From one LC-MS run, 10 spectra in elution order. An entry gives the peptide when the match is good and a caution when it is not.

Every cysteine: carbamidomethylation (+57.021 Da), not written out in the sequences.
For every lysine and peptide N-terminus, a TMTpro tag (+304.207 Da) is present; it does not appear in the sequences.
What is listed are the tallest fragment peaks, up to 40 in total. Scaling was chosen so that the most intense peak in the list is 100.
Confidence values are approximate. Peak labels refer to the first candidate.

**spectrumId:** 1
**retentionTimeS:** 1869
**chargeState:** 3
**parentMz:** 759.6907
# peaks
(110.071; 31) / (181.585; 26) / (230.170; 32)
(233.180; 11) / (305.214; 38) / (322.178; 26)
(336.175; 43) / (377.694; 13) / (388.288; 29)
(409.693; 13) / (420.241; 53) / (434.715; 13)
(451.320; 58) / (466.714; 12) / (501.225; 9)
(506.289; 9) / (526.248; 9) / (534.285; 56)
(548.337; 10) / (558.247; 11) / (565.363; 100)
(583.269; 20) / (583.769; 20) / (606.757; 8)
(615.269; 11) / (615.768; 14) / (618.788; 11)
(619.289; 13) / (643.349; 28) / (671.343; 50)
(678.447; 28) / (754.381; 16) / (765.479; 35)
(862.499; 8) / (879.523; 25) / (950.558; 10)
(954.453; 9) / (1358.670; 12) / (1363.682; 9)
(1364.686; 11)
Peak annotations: 565.363 is y(2) | 451.320 is y(1) | 534.285 is b(2) | 420.241 is b(1) | 671.343 is b(3) | 336.175 is b(3)^2+ | 305.214 is intact tag | 765.479 is y(4) | 110.071 is immonium H | 643.349 is a(3) | 678.447 is y(3) | 879.523 is y(5) | 754.381 is b(4)-CH4SO | 615.768 is b(8)-H3PO4^2+ isotope | 409.693 is b(4)^2+ | 466.714 is b(5)^2+ | 558.247 is b(7)-H3PO4^2+ | 615.269 is b(8)-H3PO4^2+ | 950.558 is y(6) | 548.337 is y(2)-NH3 | 506.289 is a(2) | 501.225 is b(6)-H3PO4^2+ | 862.499 is y(5)-NH3
Peptide call: DNHM[Oxidation]NS[Phospho]NNANSLNK
P(correct): 0.99
Calculated monoisotopic mass: 2276.0502 Da
Explained intensity: 71%
Species: Plasmodium falciparum

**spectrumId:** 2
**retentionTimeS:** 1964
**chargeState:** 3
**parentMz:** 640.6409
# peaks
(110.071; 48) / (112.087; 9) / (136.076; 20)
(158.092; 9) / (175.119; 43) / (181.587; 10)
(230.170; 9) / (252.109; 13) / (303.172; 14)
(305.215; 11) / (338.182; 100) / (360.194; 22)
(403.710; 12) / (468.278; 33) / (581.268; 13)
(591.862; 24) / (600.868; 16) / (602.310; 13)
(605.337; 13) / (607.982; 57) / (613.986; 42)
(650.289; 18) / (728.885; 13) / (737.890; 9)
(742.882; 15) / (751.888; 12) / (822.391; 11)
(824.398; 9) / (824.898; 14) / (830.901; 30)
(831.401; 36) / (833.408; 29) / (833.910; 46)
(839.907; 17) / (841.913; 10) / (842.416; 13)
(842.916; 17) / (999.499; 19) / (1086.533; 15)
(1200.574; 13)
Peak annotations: 338.182 is y(2) | 607.982 is parent-H3PO4^3+ | 110.071 is immonium H | 175.119 is y(1) | 468.278 is b(1) | 360.194 is b(3)^2+ | 136.076 is immonium Y | 650.289 is y(5)-H3PO4 | 742.882 is b(10)-H3PO4^2+ | 303.172 is b(2)^2+ | 581.268 is y(4) | 252.109 is internal HN | 605.337 is b(2) | 403.710 is b(4)^2+ | 305.215 is intact tag | 112.087 is immonium R-NH3 | 158.092 is y(1)-NH3
Peptide call: YHNSPIRS[Phospho]NEYR
P(correct): 0.95
Calculated monoisotopic mass: 1918.9012 Da
Explained intensity: 51%
Species: Plasmodium falciparum

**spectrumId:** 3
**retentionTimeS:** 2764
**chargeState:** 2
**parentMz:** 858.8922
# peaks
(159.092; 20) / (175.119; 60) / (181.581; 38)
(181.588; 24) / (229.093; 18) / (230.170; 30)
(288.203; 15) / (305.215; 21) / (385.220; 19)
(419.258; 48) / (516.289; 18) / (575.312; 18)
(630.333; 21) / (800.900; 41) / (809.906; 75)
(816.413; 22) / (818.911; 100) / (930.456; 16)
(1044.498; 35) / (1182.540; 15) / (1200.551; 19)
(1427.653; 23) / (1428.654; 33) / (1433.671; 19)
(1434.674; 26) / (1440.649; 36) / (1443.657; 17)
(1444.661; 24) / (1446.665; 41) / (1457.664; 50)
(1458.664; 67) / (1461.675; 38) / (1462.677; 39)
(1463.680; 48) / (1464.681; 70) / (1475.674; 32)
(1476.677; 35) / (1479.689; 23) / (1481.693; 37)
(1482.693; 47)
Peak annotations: 809.906 is parent-H3PO4^2+ | 175.119 is y(1) | 419.258 is b(1) | 1044.498 is y(8) | 816.413 is y(6) | 305.215 is intact tag | 630.333 is y(5) | 159.092 is immonium W | 1200.551 is y(10)-H3PO4 | 385.220 is y(3)-NH3 | 575.312 is b(3)-H3PO4 | 516.289 is y(4) | 930.456 is y(7) | 288.203 is y(2)
Peptide call: NSS[Phospho]NNWNNNIR
P(correct): 0.80
Not ruled out: NS[Phospho]SNNWNNNIR (confidence 0.20)
The fragments leave the site open.
Species: Plasmodium falciparum

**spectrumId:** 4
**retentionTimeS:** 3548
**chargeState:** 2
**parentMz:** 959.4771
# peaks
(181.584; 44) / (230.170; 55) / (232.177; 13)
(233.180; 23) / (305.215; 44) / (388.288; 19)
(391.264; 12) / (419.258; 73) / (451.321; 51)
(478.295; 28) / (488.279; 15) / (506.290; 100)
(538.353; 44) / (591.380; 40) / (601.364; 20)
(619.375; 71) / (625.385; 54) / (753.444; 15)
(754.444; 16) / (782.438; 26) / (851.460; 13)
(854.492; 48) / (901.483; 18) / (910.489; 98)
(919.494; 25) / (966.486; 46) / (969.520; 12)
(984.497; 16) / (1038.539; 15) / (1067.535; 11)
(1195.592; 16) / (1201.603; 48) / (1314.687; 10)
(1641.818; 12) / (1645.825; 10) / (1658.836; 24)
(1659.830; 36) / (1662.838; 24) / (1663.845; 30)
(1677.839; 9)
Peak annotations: 506.290 is b(2) | 910.489 is parent-H3PO4^2+ | 419.258 is b(1) | 619.375 is b(3) | 625.385 is y(3) | 451.321 is y(1) | 854.492 is y(5) | 1201.603 is y(8)-H3PO4 | 966.486 is b(6)-H3PO4 | 305.215 is intact tag | 538.353 is y(2) | 591.380 is a(3) | 478.295 is a(2) | 782.438 is b(4) | 601.364 is b(3)-H2O | 754.444 is a(4) | 1195.592 is b(8)-H3PO4 | 1038.539 is y(7)-H3PO4 | 753.444 is y(4) | 488.279 is b(2)-H2O | 851.460 is b(5)-H3PO4 | 391.264 is a(1) | 969.520 is y(6) | 1067.535 is b(7)-H3PO4 | 1314.687 is y(9)-H3PO4
Peptide call: NSIYS[Phospho]DTQSSK
P(correct): 0.98
Calculated monoisotopic mass: 1916.9378 Da
Explained intensity: 72%
Species: Plasmodium falciparum

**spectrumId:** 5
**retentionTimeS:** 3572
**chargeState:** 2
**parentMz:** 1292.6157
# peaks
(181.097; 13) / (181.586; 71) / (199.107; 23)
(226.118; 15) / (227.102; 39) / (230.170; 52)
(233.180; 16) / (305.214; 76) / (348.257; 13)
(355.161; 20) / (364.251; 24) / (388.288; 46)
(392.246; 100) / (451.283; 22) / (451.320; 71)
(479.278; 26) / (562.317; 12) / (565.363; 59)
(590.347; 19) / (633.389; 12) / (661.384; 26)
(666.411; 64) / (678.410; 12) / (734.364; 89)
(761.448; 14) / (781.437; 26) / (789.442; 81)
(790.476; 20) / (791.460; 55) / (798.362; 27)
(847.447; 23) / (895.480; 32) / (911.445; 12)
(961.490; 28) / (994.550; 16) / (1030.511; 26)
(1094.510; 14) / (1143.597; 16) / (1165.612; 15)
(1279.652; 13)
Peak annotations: 392.246 is b(1) | 734.364 is b(5)-CH4SO | 305.214 is intact tag | 451.320 is y(1) | 666.411 is y(3) | 565.363 is y(2) | 895.480 is y(5) | 961.490 is b(7)-CH4SO | 798.362 is b(5) | 781.437 is y(4) | 479.278 is b(2) | 364.251 is a(1) | 847.447 is b(6)-CH4SO | 451.283 is a(2) | 994.550 is y(6) | 1165.612 is y(8) | 1094.510 is b(8)-H3PO4 | 1279.652 is y(9) | 562.317 is b(3)-CH4SO | 911.445 is b(6)
Peptide call: SSM[Oxidation]GDINS[Phospho]INGNVNDTNK
P(correct): 0.99
Calculated monoisotopic mass: 2583.2133 Da
Explained intensity: 56%
Species: Plasmodium falciparum

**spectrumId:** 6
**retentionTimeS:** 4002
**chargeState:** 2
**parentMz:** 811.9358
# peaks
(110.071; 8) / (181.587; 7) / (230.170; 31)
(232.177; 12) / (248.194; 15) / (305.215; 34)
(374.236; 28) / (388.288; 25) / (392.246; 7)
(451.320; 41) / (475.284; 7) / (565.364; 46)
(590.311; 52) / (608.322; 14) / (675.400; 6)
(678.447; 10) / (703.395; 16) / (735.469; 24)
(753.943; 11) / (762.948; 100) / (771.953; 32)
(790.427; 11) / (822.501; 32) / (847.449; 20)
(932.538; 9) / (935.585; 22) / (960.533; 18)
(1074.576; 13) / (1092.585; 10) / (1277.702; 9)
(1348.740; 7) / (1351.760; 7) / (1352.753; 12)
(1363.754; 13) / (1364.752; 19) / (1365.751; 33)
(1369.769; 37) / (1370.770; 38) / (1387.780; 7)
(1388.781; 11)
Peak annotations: 762.948 is parent-H3PO4^2+ | 590.311 is b(3)-H3PO4 | 565.364 is y(2) | 451.320 is y(1) | 305.215 is intact tag | 822.501 is y(5) | 735.469 is y(4) | 935.585 is y(6) | 847.449 is b(6)-H3PO4 | 960.533 is b(7)-H3PO4 | 703.395 is b(4)-H3PO4 | 1074.576 is b(8)-H3PO4 | 790.427 is b(5)-H3PO4 | 678.447 is y(3) | 392.246 is b(1) | 475.284 is b(2)-H3PO4
Peptide call: ST[Phospho]DISGINK
P(correct): 0.80
Not ruled out: S[Phospho]TDISGINK (confidence 0.20)
The fragments leave the site open.
Species: Plasmodium falciparum

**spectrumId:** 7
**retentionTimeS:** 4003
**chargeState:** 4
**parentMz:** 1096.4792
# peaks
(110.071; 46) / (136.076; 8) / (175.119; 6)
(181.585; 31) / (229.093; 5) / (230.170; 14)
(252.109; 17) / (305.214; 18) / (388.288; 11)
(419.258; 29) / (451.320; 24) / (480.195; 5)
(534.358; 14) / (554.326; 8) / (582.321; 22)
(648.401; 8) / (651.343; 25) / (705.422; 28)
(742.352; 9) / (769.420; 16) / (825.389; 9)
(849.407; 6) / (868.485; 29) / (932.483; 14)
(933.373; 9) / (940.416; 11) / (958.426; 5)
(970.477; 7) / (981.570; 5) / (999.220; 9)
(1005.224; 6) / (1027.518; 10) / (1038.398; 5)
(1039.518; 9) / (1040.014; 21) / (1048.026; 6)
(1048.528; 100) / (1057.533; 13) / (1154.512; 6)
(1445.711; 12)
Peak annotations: 110.071 is immonium H | 868.485 is y(5)-CH4SO | 419.258 is b(1) | 705.422 is y(4)-CH4SO | 451.320 is y(1) | 582.321 is b(2) | 1040.014 is y(15)^2+ | 305.214 is intact tag | 769.420 is y(4) | 932.483 is y(5) | 534.358 is y(2)-CH4SO | 940.416 is b(5)-H3PO4 | 825.389 is b(4)-H3PO4 | 742.352 is b(3) | 648.401 is y(3)-CH4SO | 136.076 is immonium Y | 554.326 is a(2) | 1154.512 is b(7)-H3PO4 | 480.195 is internal NHNN | 981.570 is y(6)-CH4SO | 1038.398 is b(5)
Peptide call: NYCT[Phospho]DVDNDDDHNINDNINHNNNVNIYGNM[Oxidation]K
P(correct): 0.90
Calculated monoisotopic mass: 4381.8887 Da
Explained intensity: 53%
Species: Plasmodium falciparum

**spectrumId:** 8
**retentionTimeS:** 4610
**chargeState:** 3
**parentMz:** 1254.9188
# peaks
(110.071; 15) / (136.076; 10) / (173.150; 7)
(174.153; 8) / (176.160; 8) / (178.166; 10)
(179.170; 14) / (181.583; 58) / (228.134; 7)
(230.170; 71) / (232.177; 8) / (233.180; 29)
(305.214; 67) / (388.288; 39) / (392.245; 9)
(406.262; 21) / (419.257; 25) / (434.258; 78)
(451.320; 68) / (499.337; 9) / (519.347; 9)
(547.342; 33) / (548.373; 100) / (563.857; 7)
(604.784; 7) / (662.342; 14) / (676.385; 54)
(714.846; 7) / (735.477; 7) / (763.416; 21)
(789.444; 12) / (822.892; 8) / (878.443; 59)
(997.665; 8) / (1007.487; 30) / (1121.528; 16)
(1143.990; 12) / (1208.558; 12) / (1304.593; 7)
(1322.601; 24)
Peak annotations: 548.373 is y(2) | 451.320 is y(1) | 305.214 is intact tag | 419.257 is b(1) | 110.071 is immonium H | 662.342 is b(3) | 136.076 is immonium Y | 714.846 is b(9)^2+
Peptide call: NQDDRTEHQVDDNNDS[Phospho]DYLQIESVPK
P(correct): 0.25
Not ruled out: NQDDRTEHQVDDNNDSDYLQIES[Phospho]VPK (confidence 0.20); NQDDRTEHQVDDNNDSDY[Phospho]LQIESVPK (confidence 0.10)
The fragments leave the site open.

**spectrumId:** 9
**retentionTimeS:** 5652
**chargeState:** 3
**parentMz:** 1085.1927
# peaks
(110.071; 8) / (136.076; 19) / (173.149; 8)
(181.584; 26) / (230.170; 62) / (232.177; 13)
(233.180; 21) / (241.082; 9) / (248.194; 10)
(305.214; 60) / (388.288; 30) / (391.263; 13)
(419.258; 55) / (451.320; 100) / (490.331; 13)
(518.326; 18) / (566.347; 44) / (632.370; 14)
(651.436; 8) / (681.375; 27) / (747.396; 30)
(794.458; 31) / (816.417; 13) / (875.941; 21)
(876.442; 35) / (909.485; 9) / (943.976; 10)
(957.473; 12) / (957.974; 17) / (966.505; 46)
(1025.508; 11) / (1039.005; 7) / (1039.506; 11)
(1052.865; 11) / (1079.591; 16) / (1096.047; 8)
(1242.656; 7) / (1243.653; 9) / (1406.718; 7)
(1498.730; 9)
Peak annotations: 451.320 is y(1) | 305.214 is intact tag | 419.258 is b(1) | 966.505 is y(6) | 566.347 is y(2) | 876.442 is b(10)-H3PO4^2+ isotope | 794.458 is y(4) | 747.396 is b(4) | 681.375 is y(3) | 875.941 is b(10)-H3PO4^2+ | 136.076 is immonium Y | 518.326 is b(2) | 957.974 is b(11)-H3PO4^2+ isotope | 1079.591 is y(7) | 632.370 is b(3) | 490.331 is a(2) | 816.417 is b(5)-H3PO4 | 391.263 is a(1) | 957.473 is b(11)-H3PO4^2+ | 1039.506 is b(12)-H3PO4^2+ isotope | 909.485 is y(5) | 1243.653 is y(8) isotope | 1242.656 is y(8) | 1039.005 is b(12)-H3PO4^2+
Peptide call: NVNDS[Phospho]KEEEDYYIGDIDDK
P(correct): 0.99
Calculated monoisotopic mass: 3252.5533 Da
Explained intensity: 72%
Species: Plasmodium falciparum

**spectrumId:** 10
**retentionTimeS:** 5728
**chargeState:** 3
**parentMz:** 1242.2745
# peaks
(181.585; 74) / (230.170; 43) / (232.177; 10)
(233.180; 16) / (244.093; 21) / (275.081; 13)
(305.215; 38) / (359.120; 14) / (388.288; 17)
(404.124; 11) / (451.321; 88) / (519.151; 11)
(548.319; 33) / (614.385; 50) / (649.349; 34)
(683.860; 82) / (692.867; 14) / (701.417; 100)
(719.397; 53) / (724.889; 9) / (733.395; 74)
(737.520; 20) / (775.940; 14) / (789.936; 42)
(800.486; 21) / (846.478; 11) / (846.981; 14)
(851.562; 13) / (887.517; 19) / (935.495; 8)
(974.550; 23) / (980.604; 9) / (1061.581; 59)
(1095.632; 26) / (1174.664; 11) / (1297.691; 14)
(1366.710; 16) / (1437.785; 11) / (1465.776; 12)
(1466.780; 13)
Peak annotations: 701.417 is y(3) | 451.321 is y(1) | 683.860 is b(7)-H3PO4^2+ | 733.395 is b(8)-H3PO4^2+ | 1061.581 is y(7) | 614.385 is y(2) | 789.936 is b(9)-H3PO4^2+ | 305.215 is intact tag | 649.349 is b(6)^2+ | 548.319 is b(4)^2+ | 1095.632 is b(4) | 974.550 is y(6) | 800.486 is y(4) | 244.093 is internal NE | 737.520 is b(1) | 887.517 is y(5) | 1366.710 is b(7)-H3PO4 | 359.120 is internal NED | 1297.691 is b(6) | 846.981 is b(10)-H3PO4^2+ isotope | 275.081 is internal CN | 851.562 is b(2) | 1466.780 is b(8)-H3PO4 isotope | 1465.776 is b(8)-H3PO4 | 1174.664 is y(8) | 404.124 is internal CNE | 519.151 is internal CNED | 846.478 is b(10)-H3PO4^2+ | 980.604 is b(3)
Peptide call: KNEDSDS[Phospho]VILCNEDENISSSVSYK
P(correct): 0.99
Calculated monoisotopic mass: 3723.8008 Da
Explained intensity: 77%
Species: Plasmodium falciparum

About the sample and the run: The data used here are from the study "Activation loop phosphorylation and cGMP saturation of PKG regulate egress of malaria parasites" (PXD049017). The sample is from Plasmodium falciparum 3D7. Saponin-lysed schizonts, urea extraction, LysC/trypsin digestion, TMTpro 18-plex labelling, SMOAC (TiO2 and Fe-NTA) phosphopeptide enrichment, high-pH reversed-phase fractionation; nanoLC on 50 cm EASY-Spray column, Orbitrap DDA with HCD MS2 and SPS MS3. Proteins were digested with trypsin. Which instrument and fragmentation? Orbitrap Eclipse and HCD.